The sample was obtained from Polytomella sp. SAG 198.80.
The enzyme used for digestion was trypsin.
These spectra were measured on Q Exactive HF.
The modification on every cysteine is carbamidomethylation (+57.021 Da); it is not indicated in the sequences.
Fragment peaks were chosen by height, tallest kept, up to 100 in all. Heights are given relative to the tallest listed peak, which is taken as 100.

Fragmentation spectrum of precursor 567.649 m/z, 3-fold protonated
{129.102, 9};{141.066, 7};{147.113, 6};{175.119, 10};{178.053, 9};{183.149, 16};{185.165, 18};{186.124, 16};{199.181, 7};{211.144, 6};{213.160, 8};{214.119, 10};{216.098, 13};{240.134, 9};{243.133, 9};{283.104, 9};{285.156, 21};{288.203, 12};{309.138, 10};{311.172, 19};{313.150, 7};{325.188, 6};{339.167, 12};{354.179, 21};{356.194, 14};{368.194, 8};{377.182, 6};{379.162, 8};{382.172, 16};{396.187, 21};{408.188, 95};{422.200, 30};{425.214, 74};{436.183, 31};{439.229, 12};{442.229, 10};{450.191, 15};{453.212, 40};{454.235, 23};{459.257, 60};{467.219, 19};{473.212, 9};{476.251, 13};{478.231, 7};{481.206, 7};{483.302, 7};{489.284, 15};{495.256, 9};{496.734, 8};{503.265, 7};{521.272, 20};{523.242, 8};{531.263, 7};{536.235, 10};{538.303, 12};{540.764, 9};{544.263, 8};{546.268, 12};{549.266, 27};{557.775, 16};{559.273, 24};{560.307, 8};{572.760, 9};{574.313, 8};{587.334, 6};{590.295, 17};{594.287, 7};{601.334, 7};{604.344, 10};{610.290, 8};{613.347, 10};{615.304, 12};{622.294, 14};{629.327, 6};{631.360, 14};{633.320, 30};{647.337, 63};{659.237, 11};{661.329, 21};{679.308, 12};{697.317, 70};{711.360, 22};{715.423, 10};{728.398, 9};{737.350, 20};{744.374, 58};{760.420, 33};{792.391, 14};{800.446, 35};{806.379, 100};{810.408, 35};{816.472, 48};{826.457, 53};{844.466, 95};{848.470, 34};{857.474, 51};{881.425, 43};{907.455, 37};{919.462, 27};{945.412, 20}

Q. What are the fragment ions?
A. 129.102: y1-H2O | 147.113: y1 | 186.124: a2 | 214.119: b2 | 313.150: internal-TPN | 442.229: y4-NH3 | 459.257: y4 | 483.302: b4 | 560.307: y5 | 629.327: y6-H2O | 647.337: y6 | 760.420: y7 | 816.472: a7 | 826.457: b7-H2O | 844.466: b7 | 857.474: y8

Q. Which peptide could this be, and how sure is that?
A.
- NVIRPYTPISTPNTK, probability 0.99
Likely also present: LIPLSSASAM(+15.99)K (2+, m/z 567.32): 610.290: y6 | 697.317: y7 | 810.408: y8 | 907.455: y9